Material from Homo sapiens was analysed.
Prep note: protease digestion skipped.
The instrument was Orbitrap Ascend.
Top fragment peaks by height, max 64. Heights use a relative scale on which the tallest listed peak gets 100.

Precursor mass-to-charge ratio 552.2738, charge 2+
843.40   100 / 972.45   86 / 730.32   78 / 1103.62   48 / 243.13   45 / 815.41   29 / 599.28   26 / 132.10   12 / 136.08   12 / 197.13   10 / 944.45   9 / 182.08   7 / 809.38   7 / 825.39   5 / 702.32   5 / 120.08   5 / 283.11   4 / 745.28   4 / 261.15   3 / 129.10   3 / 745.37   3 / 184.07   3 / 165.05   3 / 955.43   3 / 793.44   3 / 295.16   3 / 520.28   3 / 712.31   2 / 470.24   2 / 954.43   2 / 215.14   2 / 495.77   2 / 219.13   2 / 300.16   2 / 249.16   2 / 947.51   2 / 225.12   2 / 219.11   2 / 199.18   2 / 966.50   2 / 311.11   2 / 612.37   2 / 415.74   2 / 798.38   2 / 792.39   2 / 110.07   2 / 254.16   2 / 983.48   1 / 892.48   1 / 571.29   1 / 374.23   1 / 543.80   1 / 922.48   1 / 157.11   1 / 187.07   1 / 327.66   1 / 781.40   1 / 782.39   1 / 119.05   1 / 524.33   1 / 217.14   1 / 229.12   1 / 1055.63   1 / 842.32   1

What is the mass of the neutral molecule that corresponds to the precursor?
1102.533 Da; that is (m/z − 1.00728) times 2.

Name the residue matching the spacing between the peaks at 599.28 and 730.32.
A difference of 131.04 is observed; it matches methionine (M), residue mass 131.04.

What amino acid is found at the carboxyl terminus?
That is leucine or isoleucine (L/I).

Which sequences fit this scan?
RPSEEMLEL
Match confidence: near certain

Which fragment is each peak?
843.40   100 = b7 / 972.45   86 = b8 / 730.32   78 = b6 / 1103.62   48 = n/a / 243.13   45 = y2-H2O / 815.41   29 = a7 / 599.28   26 = b5 / 132.10   12 = y1 / 136.08   12 = n/a / 197.13   10 = n/a / 944.45   9 = a8 / 182.08   7 = n/a / 809.38   7 = n/a / 825.39   5 = b7-H2O / 702.32   5 = a6 / 120.08   5 = n/a / 283.11   4 = n/a / 745.28   4 = n/a / 261.15   3 = y2 / 129.10   3 = n/a / 745.37   3 = n/a / 184.07   3 = n/a / 165.05   3 = n/a / 955.43   3 = b8-NH3 / 793.44   3 = n/a / 295.16   3 = n/a / 520.28   3 = n/a / 712.31   2 = b6-H2O / 470.24   2 = b4 / 954.43   2 = b8-H2O / 215.14   2 = n/a / 495.77   2 = n/a / 219.13   2 = n/a / 300.16   2 = n/a / 249.16   2 = n/a / 947.51   2 = n/a / 225.12   2 = n/a / 219.11   2 = n/a / 199.18   2 = n/a / 966.50   2 = n/a / 311.11   2 = n/a / 612.37   2 = n/a / 415.74   2 = n/a / 798.38   2 = n/a / 792.39   2 = n/a / 110.07   2 = n/a / 254.16   2 = b2 / 983.48   1 = n/a / 892.48   1 = n/a / 571.29   1 = a5 / 374.23   1 = y3 / 543.80   1 = n/a / 922.48   1 = n/a / 157.11   1 = n/a / 187.07   1 = n/a / 327.66   1 = n/a / 781.40   1 = n/a / 782.39   1 = n/a / 119.05   1 = n/a / 524.33   1 = n/a / 217.14   1 = n/a / 229.12   1 = n/a / 1055.63   1 = n/a / 842.32   1 = n/a

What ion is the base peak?
The ion b7 accounts for m/z 843.40: the first 7 residues (RPSEEML), charge 1+.

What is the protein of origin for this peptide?
PALM2-AKAP2 fusion protein (PALM2AKAP2, Q9Y2D5), residues 441 to 449.

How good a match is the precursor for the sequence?
theoretical_mz=552.2737; error=+0.2 ppm.

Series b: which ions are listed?
b2, b4, b5, b6, b7 and b8.